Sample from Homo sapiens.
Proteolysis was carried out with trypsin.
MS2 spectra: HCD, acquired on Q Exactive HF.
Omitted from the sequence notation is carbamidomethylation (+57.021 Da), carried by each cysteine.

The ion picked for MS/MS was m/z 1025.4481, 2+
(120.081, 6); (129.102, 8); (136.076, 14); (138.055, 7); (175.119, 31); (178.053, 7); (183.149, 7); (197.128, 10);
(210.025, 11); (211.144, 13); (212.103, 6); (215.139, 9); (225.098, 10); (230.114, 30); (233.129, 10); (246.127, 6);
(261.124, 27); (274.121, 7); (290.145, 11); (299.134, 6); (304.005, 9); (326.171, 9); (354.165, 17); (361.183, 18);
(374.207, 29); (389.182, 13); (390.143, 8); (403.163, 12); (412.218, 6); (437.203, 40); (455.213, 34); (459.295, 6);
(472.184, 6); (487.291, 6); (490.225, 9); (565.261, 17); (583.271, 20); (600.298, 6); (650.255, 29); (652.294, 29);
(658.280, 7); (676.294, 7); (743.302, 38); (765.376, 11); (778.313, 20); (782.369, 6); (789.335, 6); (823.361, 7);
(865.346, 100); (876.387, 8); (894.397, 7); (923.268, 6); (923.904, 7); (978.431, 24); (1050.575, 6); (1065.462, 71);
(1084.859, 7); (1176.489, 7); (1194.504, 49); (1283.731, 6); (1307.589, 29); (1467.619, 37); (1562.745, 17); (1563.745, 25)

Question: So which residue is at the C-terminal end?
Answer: Arginine [R].

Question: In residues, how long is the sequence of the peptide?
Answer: Length: 17 residues.

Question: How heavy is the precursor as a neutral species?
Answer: A neutral mass of 2048.882 Da follows from (m/z − 1.00728) × 2.

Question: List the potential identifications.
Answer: (pyro)-QEITQCLESLSQCEADR, near certain, 99%

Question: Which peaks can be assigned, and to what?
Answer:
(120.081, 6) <?>; (129.102, 8) <?>; (136.076, 14) <?>; (138.055, 7) <?>; (175.119, 31) <y1>; (178.053, 7) <?>; (183.149, 7) <?>; (197.128, 10) <int. IT-H2O>;
(210.025, 11) <?>; (211.144, 13) <?>; (212.103, 6) <int. TQ-H2O>; (215.139, 9) <int. IT>; (225.098, 10) <?>; (230.114, 30) <int. TQ>; (233.129, 10) <?>; (246.127, 6) <int. CL-CO>;
(261.124, 27) <?>; (274.121, 7) <int. CL>; (290.145, 11) <y2>; (299.134, 6) <?>; (304.005, 9) <?>; (326.171, 9) <a3>; (354.165, 17) <b3>; (361.183, 18) <y3>;
(374.207, 29) <?>; (389.182, 13) <?>; (390.143, 8) <int. TQC>; (403.163, 12) <int. CLE>; (412.218, 6) <?>; (437.203, 40) <b4-H2O>; (455.213, 34) <b4>; (459.295, 6) <?>;
(472.184, 6) <?>; (487.291, 6) <?>; (490.225, 9) <y4>; (565.261, 17) <b5-H2O>; (583.271, 20) <b5>; (600.298, 6) <?>; (650.255, 29) <y5>; (652.294, 29) <?>;
(658.280, 7) <?>; (676.294, 7) <?>; (743.302, 38) <b6>; (765.376, 11) <?>; (778.313, 20) <y6>; (782.369, 6) <?>; (789.335, 6) <y13-H2O²⁺>; (823.361, 7) <?>;
(865.346, 100) <y7>; (876.387, 8) <?>; (894.397, 7) <?>; (923.268, 6) <?>; (923.904, 7) <?>; (978.431, 24) <y8>; (1050.575, 6) <?>; (1065.462, 71) <y9>;
(1084.859, 7) <?>; (1176.489, 7) <y10-H2O>; (1194.504, 49) <y10>; (1283.731, 6) <?>; (1307.589, 29) <y11>; (1467.619, 37) <y12>; (1562.745, 17) <?>; (1563.745, 25) <?>

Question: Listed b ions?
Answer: b3, b4, b5 and b6.

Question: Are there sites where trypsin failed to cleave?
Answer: There are none.

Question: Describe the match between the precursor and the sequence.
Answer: That is an error of +1.8 ppm, since the calculated m/z is 1025.4462.